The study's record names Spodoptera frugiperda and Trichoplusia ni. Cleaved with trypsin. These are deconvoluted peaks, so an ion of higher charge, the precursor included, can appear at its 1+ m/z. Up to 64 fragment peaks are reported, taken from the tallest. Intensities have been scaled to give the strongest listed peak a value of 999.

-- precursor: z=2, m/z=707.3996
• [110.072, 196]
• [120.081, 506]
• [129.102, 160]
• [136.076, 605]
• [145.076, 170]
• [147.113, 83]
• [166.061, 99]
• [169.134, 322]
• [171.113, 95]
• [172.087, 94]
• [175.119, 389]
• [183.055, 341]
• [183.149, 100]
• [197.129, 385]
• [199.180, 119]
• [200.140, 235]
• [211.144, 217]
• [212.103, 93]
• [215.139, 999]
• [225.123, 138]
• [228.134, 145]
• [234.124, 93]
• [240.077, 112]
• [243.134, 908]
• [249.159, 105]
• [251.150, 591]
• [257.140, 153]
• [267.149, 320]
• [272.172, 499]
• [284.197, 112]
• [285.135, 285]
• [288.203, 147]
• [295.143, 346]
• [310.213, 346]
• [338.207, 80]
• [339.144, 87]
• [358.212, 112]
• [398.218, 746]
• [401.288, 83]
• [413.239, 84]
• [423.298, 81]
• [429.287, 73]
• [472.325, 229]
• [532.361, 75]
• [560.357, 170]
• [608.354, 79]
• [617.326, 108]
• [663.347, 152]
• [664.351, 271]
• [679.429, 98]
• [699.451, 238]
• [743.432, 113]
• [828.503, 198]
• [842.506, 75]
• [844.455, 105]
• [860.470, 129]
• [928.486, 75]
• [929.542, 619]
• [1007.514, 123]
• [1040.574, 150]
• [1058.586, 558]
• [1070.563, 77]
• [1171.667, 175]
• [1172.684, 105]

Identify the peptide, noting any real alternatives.
ELLETENIAILR, 99%

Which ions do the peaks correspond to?
175.119 y1, 215.139 a2, 225.123 b2-18, 243.134 b2, 288.203 y2, 338.207 b3-18, 401.288 y3, 472.325 y4, 699.451 y6, 929.542 y8, 1040.574 y9-18, 1058.586 y9, 1171.667 y10